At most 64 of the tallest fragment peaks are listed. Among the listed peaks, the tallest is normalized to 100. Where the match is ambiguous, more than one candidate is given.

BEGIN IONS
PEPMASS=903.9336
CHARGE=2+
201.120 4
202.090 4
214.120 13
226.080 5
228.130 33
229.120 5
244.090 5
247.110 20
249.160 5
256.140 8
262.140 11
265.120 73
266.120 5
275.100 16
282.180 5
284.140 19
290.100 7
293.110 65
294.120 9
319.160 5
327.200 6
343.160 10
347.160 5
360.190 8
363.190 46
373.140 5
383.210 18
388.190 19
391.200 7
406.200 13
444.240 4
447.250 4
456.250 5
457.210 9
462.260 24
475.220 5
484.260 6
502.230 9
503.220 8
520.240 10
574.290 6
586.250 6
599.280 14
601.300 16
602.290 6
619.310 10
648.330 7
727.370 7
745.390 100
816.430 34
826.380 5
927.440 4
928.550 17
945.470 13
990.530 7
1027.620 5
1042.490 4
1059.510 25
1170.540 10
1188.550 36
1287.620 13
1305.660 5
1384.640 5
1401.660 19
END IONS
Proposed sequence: EYINVENEAPWVTDK
Chance of being right: 99%
Modifications: none; Molecular formula: C81H119N19O28; Share of listed intensity explained: 76%; Bond coverage: 12 of 14; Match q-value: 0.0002; Precursor neutral mass: 1805.853 Da; Cleavage: one end was not made by the enzyme; Order not fixed by the main ion series: E1-Y2, D14-K15
Ion assignments:
y6+	745.390
a2+	265.120
b2+	293.110
y3+	363.190
y10+	1188.550
y7+	816.430
y9+	1059.510
y4+	462.260
b3-H2O+	388.190
internal PW	284.140
y12+	1401.660
internal PWV	383.210
b5-H2O+	601.300
b2-H2O+	275.100
internal PWVTD	599.280
b3+	406.200
y11+	1287.620
y8+	945.470
internal NV	214.120
y2+	262.140
internal NVE	343.160
b5+	619.310
b4+	520.240
y10-H2O+	1170.540
b4-H2O+	502.230
b4-NH3+	503.220
y5+	648.330
y6-H2O+	727.370
internal YIN	391.200
b5-NH3+	602.290
internal VE	229.120
y12-NH3+	1384.640
y8-H2O+	927.440
y9-NH3+	1042.490
y4-H2O+	444.240

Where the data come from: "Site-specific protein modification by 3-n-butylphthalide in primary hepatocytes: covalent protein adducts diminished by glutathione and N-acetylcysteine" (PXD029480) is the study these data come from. Biological source: Rattus norvegicus. Proteolysis: trypsin. Run on Q Exactive HF-X.